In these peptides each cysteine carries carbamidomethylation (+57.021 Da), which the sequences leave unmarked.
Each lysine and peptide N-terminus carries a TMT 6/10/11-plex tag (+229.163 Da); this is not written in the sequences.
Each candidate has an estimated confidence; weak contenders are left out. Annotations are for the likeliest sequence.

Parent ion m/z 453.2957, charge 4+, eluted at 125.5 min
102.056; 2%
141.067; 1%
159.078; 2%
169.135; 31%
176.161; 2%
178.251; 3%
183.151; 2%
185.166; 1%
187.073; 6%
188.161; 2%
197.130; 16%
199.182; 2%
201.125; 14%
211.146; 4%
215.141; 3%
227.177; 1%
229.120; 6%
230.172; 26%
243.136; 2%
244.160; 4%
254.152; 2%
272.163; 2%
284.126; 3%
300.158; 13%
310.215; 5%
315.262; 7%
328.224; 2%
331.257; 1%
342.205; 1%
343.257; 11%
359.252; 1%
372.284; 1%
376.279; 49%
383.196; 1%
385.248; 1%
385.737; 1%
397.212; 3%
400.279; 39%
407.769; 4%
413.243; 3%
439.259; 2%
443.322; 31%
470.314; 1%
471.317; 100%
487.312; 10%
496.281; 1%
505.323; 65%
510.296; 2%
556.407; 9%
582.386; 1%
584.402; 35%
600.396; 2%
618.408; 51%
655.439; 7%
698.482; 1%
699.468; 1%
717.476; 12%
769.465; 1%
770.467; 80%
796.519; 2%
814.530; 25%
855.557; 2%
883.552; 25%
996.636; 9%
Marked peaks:
mz,ion
376.279,y1 +K
505.323,y2 +E
618.408,y3 +L
717.476,y4 +V
814.530,y5 +P
407.769,y5(2+)
343.257,b1 +I
400.279,b2 +G
471.317,b3 +A
584.402,b4 +I
655.439,b5 +A
770.467,b6 +D
883.552,b7 +I
996.636,b8 +L
359.252,y1-NH3
487.312,y2-H2O
244.160,y2-H2O(2+)
600.396,y3-H2O
699.468,y4-H2O
796.519,y5-H2O
315.262,a1
372.284,a2
443.322,a3
556.407,a4
855.557,a7
159.078,int. AD-CO
169.135,int. PV-CO
183.151,int. LP-CO
187.073,int. AD
197.130,int. PV
199.182,int. IL-CO
201.125,int. DI-CO
211.146,int. LP
215.141,int. LE-CO
227.177,int. IL
229.120,int. DI
243.136,int. LE
300.158,int. IAD
310.215,int. LPV
342.205,int. DIL
413.243,int. IADI
439.259,int. DILP
102.056,imm E
230.172,intact tag
Possible peptides: {"IGAIADILPVLEK": "almost certain, 99%"}
Formula: C79[13C]8H150N16[15N]2O22 | Precursor error: +8.6 ppm | Intensity explained: 96% | Bonds covered: 12 of 12 | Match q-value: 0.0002 | Protein's organism: Desulfitobacterium hafniense | Residues the ladder does not order: none

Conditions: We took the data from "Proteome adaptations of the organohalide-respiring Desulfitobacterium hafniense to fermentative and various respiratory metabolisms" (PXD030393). Species of origin: Desulfitobacterium hafniense DCB-2. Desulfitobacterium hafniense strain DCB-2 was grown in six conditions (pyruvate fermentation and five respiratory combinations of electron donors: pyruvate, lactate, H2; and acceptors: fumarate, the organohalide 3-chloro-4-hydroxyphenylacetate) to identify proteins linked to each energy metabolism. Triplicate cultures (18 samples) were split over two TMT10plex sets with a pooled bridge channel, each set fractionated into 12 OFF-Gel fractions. The sample: strain: DCB-2; material: cells; extract: OFF-Gel peptide fraction; fraction: 02. Peptides were produced with trypsin as the protease. Acquired on Orbitrap Fusion Lumos with HCD.